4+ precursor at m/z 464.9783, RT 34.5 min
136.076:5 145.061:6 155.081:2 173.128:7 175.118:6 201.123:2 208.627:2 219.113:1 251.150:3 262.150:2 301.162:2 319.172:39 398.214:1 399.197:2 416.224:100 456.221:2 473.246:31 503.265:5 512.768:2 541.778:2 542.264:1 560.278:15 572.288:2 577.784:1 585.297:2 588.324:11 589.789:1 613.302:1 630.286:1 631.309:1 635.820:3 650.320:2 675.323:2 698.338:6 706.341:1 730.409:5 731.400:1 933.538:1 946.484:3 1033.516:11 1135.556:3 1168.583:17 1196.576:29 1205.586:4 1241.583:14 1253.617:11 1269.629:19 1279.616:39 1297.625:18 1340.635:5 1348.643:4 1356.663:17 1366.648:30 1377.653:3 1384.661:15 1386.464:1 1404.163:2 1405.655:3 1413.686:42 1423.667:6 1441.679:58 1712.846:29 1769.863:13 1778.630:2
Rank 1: SGPRAFSSRSYTSGPGSR
Probability correct: 99%
Lower-ranked matches: none found
Mods: none
Precursor mass error: -4.5 ppm
Cleavages seen: 14 of 17
From protein: Keratin, type II cytoskeletal 8 (KRT8, P05787)
Species: Homo sapiens
Neutral mass: 1855.884 Da
Order taken from the database: P3-R4, A5-F6, S8-R9
Assignments: 136.076 [Imm-Y] | 145.061 [b_2] | 155.081 [int(GP)] | 175.118 [y_1] | 219.113 [int(AF)] | 262.150 [y_2] | 301.162 [y_3-H2O] | 319.172 [y_3] | 398.214 [b_4] | 399.197 [y_4-NH3] | 416.224 [y_4] | 473.246 [y_5] | 542.264 [y_6-H2O] | 560.278 [y_6] | 577.784 [y_11^2] | 589.789 [b_11-H2O^2] | 946.484 [b_9] | 1033.516 [b_10] | 1168.583 [a_11] | 1196.576 [b_11] | 1241.583 [y_12] | 1269.629 [a_12] | 1279.616 [b_12-H2O] | 1297.625 [b_12] | 1356.663 [a_13] | 1366.648 [b_13-H2O] | 1384.661 [b_13] | 1413.686 [a_14] | 1423.667 [b_14-H2O] | 1441.679 [b_14] | 1712.846 [y_16] | 1769.863 [y_17]

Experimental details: Taxon: Homo sapiens. Survey of the MHC class I immunopeptidome of primary high-grade serous ovarian cancer tumors to find tumor-specific antigens, including those from non-exonic and aberrantly expressed sequences. Each tumor was analysed separately, with some tumors injected twice; there are no treatment or control groups. Conditions of this sample: material: ovarian tumor tissue; clinical group: high-grade serous ovarian carcinoma; extract: MHC class I immunoprecipitated peptides (W6/32). Digestion: none; peptides measured without protease treatment. Which instrument? Q Exactive HF.